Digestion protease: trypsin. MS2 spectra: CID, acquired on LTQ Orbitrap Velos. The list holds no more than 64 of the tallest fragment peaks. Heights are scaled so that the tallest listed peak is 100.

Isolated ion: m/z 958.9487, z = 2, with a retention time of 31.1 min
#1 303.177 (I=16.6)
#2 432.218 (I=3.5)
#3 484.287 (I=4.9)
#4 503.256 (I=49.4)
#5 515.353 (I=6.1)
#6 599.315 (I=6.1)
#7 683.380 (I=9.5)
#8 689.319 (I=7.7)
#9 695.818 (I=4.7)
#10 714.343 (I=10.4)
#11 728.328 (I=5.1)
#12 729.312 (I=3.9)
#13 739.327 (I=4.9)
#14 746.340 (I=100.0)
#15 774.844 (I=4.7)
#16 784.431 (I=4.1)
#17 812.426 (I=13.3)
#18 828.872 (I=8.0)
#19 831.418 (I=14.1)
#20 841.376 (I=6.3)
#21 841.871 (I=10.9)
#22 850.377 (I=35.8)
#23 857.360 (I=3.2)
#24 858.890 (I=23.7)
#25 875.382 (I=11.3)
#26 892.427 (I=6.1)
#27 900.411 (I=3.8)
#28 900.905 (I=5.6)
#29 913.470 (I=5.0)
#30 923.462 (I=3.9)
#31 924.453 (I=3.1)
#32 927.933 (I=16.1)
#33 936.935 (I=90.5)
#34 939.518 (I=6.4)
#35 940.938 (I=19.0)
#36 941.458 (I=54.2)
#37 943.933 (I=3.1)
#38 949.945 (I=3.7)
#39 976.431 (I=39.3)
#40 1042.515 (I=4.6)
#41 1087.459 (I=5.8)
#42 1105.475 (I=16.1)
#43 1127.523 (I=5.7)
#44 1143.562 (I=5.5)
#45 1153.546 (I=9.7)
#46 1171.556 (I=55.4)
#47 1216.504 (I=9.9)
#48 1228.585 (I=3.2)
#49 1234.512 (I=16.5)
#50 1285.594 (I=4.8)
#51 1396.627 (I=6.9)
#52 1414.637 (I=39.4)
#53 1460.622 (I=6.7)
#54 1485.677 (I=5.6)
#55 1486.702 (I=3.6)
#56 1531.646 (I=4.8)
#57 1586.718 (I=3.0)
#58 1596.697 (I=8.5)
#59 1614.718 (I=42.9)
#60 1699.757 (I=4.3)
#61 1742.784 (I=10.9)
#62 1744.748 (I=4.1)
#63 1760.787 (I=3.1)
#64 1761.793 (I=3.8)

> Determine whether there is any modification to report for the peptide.
Yes - deamidation on Q11 and deamidation on Q16.

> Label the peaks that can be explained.
303.177 [y3 +GAR] | 432.218 [y4 +Q[Deamidated]] | 503.256 [y5 +A] | 689.319 [y7 +GE] | 746.340 [y8 +G] | 875.382 [y9 +Q[Deamidated]] | 976.431 [y10 +T] | 1105.475 [y11 +E] | 1234.512 [y12 +E] | 695.818 [y13²⁺ +R] | 739.327 [y14²⁺ +S] | 774.844 [y15²⁺ +A] | 858.890 [y17²⁺ +PA] | 683.380 [b7] | 812.426 [b8 +E] | 941.458 [b9 +E] | 1042.515 [b10 +T] | 1171.556 [b11 +Q[Deamidated]] | 1228.585 [b12 +G] | 1285.594 [b13 +G] | 1414.637 [b14 +E] | 1485.677 [b15 +A] | 1614.718 [b16 +Q[Deamidated]] | 1742.784 [b18 +GA] | 728.328 [y8-H2O] | 729.312 [y8-NH3] | 1087.459 [y11-H2O] | 1216.504 [y12-H2O] | 1460.622 [y14-NH3] | 1531.646 [y15-NH3] | 1699.757 [y17-NH3] | 850.377 [y17-NH3²⁺] | 900.411 [y18-H2O²⁺] | 900.905 [y18-NH3²⁺] | 923.462 [b9-H2O] | 1153.546 [b11-H2O] | 1396.627 [b14-H2O] | 1596.697 [b16-H2O] | 784.431 [a8] | 913.470 [a9] | 1143.562 [a11] | 1586.718 [a16] | 949.945 [p-H2O²⁺]

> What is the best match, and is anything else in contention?
VTPAASREETQ[Deamidated]GGEAQ[Deamidated]GAR
Conf.: almost certain, 99%

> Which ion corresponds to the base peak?
Peak m/z 746.340 -> y8: the last 8 residues (GGEAQGAR), charge 1+.

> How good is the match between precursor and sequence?
Calculation gives m/z 958.9509, hence an error of -2.3 ppm.

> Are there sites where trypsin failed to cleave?
Missed cleavages: 1; C-terminal to R7.